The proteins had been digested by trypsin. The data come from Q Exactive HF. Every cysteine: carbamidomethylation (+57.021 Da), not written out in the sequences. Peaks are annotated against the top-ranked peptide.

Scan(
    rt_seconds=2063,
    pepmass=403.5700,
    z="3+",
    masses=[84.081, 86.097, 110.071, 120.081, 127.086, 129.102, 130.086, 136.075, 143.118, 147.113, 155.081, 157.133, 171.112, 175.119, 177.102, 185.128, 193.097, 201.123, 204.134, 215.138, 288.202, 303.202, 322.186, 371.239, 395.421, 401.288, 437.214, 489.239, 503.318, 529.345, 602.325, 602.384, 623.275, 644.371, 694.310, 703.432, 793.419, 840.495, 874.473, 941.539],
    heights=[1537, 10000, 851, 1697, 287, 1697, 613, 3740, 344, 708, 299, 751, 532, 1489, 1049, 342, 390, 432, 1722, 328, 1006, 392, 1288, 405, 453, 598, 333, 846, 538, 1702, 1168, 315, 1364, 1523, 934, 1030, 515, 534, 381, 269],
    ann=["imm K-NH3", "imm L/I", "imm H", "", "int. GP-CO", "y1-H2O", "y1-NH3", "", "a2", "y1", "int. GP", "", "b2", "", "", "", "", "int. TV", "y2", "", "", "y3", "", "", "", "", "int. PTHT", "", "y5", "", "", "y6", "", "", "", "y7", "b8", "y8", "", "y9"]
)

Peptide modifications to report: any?
Nope.

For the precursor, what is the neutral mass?
The calculation (m/z − 1.00728) × 3 returns 1207.688 Da.

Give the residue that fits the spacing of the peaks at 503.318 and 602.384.
The distance between the peaks is 99.066, which fits the residue mass of valine (V), 99.068.

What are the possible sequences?
IGPTHTVSLVGK (very strong)

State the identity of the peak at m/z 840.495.
You are looking at y8 at m/z 840.495, which corresponds to the last 8 residues (HTVSLVGK), charge 1+.

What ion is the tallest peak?
m/z 86.097 is assigned as imm L/I, that is, the immonium ion of leucine or isoleucine.

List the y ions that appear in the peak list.
y1, y2, y3, y5, y6, y7, y8 and y9.

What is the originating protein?
Putative immunoglobulin domain superfamily (Sensory guidance protein) (A0A3Q0KT09), residues 498 to 509.